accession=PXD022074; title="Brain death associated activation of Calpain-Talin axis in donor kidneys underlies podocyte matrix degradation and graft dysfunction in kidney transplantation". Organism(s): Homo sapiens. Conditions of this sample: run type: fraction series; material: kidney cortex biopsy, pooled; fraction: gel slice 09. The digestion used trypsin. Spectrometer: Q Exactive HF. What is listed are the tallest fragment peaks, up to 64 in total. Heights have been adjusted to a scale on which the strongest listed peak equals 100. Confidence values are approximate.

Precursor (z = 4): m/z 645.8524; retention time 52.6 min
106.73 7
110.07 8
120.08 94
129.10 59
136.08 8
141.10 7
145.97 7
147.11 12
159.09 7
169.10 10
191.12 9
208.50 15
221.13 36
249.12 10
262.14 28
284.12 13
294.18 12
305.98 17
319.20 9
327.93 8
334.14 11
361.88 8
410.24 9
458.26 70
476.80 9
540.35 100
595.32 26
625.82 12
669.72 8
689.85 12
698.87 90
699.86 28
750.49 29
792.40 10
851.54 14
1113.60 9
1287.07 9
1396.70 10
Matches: {"KQGLLPLTFADPADYNKIHPVDK": "high, 90%"}
Molecular formula: C119H186N30O34
Precursor mass error: +2.2 ppm
Intensity explained: 79%
Backbone bonds with an ion: 10 of 22
Taxon: Homo sapiens
Neutral mass: 2579.380 Da
Fragment annotation:
  110.07 imm. H
  120.08 b2-H2O^2
  129.10 y1-H2O
  136.08 imm. Y
  141.10 PA-CO internal
  147.11 y1
  169.10 PA internal
  221.13 TF-CO internal
  249.12 TF internal
  262.14 y2
  284.12 ADP internal
  319.20 b6^2
  334.14 FAD internal
  410.24 b4-NH3
  458.26 y4
  540.35 b5
  595.32 y5
  689.85 y12-H2O^2
  698.87 y12^2
  750.49 b7
  851.54 b8
  1113.60 y9